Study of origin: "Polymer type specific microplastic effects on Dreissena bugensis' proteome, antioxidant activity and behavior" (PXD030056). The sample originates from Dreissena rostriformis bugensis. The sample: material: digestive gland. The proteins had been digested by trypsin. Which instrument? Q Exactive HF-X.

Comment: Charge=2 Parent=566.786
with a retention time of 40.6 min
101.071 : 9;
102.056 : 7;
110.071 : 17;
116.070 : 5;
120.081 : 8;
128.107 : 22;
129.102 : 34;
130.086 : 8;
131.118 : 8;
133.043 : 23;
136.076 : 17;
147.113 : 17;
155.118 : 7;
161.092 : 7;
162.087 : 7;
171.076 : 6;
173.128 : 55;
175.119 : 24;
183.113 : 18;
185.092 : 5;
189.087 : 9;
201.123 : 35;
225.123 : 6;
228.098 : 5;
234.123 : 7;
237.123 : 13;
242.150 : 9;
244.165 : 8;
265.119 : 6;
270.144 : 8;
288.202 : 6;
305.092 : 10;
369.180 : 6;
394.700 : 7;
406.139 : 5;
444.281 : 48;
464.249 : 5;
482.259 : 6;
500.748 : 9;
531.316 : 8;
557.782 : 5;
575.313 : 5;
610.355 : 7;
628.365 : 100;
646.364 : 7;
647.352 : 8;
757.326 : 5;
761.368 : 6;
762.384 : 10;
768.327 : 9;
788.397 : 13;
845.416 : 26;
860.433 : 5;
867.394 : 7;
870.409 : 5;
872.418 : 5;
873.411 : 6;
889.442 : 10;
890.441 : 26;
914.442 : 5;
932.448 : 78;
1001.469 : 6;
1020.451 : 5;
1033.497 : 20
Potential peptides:
1. VTSGC(+57.02)PSPSLK | very strong
Elemental formula: C47H81N13O17S; Calculated mass: 1131.5594 Da; Bond coverage: 8 of 10; Measured neutral mass: 1131.557 Da
Assigned peaks: y6 628.37, y9 932.45, a2 173.13, y4 444.28, b2 201.12, y1-18 129.10, y8 845.42, immonium C(cam) 133.04, y10 1033.50, b2-18 183.11, y1 147.11, y7 788.40, internal-SGC(+57.02) 305.09, b8-18 768.33, internal-TS 189.09, y1-17 130.09, b3-18 270.14, y5 531.32, y6-18 610.36, internal-TS-28 161.09, y7(2+) 394.70, internal-PSPS 369.18, internal-TS-18 171.08, internal-PSPSL 482.26, internal-PS 185.09, y9-18 914.44, internal-TSGC(+57.02) 406.14, precursor-18(2+) 557.78